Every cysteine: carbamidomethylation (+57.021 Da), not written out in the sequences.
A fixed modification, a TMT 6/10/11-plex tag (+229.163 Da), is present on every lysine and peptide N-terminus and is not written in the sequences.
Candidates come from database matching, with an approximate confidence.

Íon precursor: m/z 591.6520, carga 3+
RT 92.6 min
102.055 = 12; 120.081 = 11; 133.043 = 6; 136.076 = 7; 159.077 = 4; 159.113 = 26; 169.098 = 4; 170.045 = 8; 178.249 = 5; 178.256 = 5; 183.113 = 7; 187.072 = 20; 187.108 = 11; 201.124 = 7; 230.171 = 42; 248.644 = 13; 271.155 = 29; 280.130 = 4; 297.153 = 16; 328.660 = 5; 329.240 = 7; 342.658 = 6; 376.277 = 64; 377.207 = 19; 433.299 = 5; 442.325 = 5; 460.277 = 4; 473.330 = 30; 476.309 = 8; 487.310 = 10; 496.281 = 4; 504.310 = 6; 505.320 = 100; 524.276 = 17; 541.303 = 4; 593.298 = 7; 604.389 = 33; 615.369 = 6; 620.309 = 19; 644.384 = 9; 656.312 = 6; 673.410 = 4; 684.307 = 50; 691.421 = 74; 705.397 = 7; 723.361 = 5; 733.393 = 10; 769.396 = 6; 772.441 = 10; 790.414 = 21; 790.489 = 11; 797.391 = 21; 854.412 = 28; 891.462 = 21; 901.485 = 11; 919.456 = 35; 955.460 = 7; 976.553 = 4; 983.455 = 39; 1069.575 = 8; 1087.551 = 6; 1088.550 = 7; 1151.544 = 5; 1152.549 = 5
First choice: M[Oxidation]FCIGEVSVEK
Estimated probability: 0.99
Elemental formula: C72[13C]8H131N15[15N]2O23S2
Calculated monoisotopic mass: 1771.9254 Da
Backbone bonds with an ion: 10 of 10
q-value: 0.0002
Protein match: Methionine aminopeptidase (map, B8FQ36)
Precursor neutral mass: 1771.934 Da
Residues the ladder does not order: none
Labelled peaks:
102.055 = 12 <imm E>; 120.081 = 11 <imm F>; 133.043 = 6 <imm C(cam)>; 136.076 = 7 <none>; 159.077 = 4 <internal GE-CO>; 159.113 = 26 <internal VS-CO>; 169.098 = 4 <internal VS-H2O>; 170.045 = 8 <none>; 178.249 = 5 <none>; 178.256 = 5 <none>; 183.113 = 7 <none>; 187.072 = 20 <internal GE>; 187.108 = 11 <internal VS>; 201.124 = 7 <none>; 230.171 = 42 <whole tag>; 248.644 = 13 <none>; 271.155 = 29 <none>; 280.130 = 4 <none>; 297.153 = 16 <none>; 328.660 = 5 <none>; 329.240 = 7 <none>; 342.658 = 6 <none>; 376.277 = 64 <y1+>; 377.207 = 19 <b1+>; 433.299 = 5 <none>; 442.325 = 5 <none>; 460.277 = 4 <b2-CH4SO+>; 473.330 = 30 <none>; 476.309 = 8 <none>; 487.310 = 10 <y2-H2O+>; 496.281 = 4 <a2+>; 504.310 = 6 <none>; 505.320 = 100 <y2+>; 524.276 = 17 <b2+>; 541.303 = 4 <none>; 593.298 = 7 <none>; 604.389 = 33 <y3+>; 615.369 = 6 <none>; 620.309 = 19 <b3-CH4SO+>; 644.384 = 9 <none>; 656.312 = 6 <a3+>; 673.410 = 4 <y4-H2O+>; 684.307 = 50 <b3+>; 691.421 = 74 <y4+>; 705.397 = 7 <none>; 723.361 = 5 <none>; 733.393 = 10 <b4-CH4SO+>; 769.396 = 6 <a4+>; 772.441 = 10 <none>; 790.414 = 21 <b5-CH4SO+>; 790.489 = 11 <y5+>; 797.391 = 21 <b4+>; 854.412 = 28 <b5+>; 891.462 = 21 <none>; 901.485 = 11 <none>; 919.456 = 35 <b6-CH4SO+>; 955.460 = 7 <a6+>; 976.553 = 4 <y7+>; 983.455 = 39 <b6+>; 1069.575 = 8 <none>; 1087.551 = 6 <none>; 1088.550 = 7 <none>; 1151.544 = 5 <b8-H2O+>; 1152.549 = 5 <b8-H2O+ isotope>

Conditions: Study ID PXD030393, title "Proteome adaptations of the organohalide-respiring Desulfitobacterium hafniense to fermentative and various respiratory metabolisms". Organism(s): Desulfitobacterium hafniense DCB-2. Sample conditions: strain: DCB-2; material: cells; extract: OFF-Gel peptide fraction; fraction: 02. The digesting enzyme was trypsin. Acquisition: HCD on Orbitrap Fusion Lumos.